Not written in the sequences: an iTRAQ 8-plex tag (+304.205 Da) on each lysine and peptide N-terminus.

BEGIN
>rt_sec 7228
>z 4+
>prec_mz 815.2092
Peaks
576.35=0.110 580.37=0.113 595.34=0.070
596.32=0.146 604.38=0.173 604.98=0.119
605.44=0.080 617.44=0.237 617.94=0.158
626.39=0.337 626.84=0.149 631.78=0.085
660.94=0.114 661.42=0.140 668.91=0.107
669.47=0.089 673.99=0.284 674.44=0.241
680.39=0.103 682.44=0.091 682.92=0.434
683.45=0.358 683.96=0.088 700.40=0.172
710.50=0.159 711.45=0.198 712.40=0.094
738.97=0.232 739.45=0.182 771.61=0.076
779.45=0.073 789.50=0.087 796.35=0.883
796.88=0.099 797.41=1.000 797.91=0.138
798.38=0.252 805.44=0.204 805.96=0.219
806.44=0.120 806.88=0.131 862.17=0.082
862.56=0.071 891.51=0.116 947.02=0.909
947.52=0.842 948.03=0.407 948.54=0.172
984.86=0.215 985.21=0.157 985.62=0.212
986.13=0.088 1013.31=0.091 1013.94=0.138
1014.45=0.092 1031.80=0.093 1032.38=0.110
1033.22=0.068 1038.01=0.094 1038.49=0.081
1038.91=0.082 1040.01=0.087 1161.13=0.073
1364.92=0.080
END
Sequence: KAEVN(deam)TIPGFDGVVKDAEEAVR
Estimated confidence: 80%
Close rivals: KAEVNTIPGFDGVVKDAEEAVR selected as M+1, probability 5%
The 1 Da shift has two readings: isotope or deamidation.
Protein: Propionyl-CoA carboxylase alpha chain, mitochondrial (PCCA, P05165)
Species: Homo sapiens
Measured neutral mass: 3256.808 Da
Peak assignments (first sequence):
947.02 y15++
796.35 y12++
683.45 b7++
674.44 y6
738.97 y11++
626.84 b6++
891.51 b11++
576.35 b5++
789.50 y7
1161.13 y19++
862.56 b16+++

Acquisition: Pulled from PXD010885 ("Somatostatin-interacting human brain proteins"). This sample is of Homo sapiens origin. Sample conditions: material: brain frontal lobe extract; clinical group: non-dementia postmortem; extract: streptavidin affinity capture eluate with biotinylated somatostatin peptide baits; mixed baits: SST28, SST14, SST14Δ7–10 control. The digestion used trypsin. Precursors were fragmented using CID; instrument: Orbitrap Fusion ETD. The fragment scans are low resolution (about ±0.5 m/z).